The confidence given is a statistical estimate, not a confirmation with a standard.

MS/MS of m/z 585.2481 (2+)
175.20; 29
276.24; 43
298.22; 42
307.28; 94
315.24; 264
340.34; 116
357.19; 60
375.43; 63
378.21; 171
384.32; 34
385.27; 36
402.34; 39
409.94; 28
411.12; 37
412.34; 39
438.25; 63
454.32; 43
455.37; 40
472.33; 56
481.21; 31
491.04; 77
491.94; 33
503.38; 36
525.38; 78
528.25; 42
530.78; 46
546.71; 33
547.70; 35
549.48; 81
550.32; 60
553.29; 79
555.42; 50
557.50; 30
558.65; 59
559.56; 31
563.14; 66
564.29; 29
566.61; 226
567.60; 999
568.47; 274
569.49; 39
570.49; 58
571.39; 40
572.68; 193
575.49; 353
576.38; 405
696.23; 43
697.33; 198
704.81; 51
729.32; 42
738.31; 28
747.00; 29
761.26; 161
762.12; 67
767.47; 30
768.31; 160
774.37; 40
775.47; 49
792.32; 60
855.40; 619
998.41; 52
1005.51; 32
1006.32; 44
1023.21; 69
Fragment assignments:
ion	m/z
y2 +C(cam)K	307.28
y3 +A	378.21
y4 +F	525.38
y6 +DG	697.33
y7 +A	768.31
y8 +S	855.40
y9 +E(me)	998.41
b3 +NGE(me)	315.24
b4 +S	402.34
b8	792.32
y6-H2O++	340.34
b3-NH3	298.22
b4-H2O	384.32
b8-H2O	774.37
b10-H2O	1005.51
b10-NH3	1006.32
precursor-H2O++	576.38
Sequence: NGE(me)SADGFAC(cam)K
Confidence: fairly confident
Other possibilities: n/a
Share of listed intensity explained: 37%
Bonds covered: 7 of 10
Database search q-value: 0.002

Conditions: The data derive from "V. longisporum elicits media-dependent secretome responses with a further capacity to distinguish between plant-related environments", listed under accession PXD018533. This sample is of Verticillium longisporum origin. Sample details: strain: Vl43; material: culture supernatant (exoproteome); medium: simulated xylem medium; time: 4 days in test medium after 4 days pre-culture. The digest was prepared with trypsin. MS instrument: LTQ Orbitrap Velos | fragmentation: CID. MS2 resolution: low (0.5 m/z tolerance).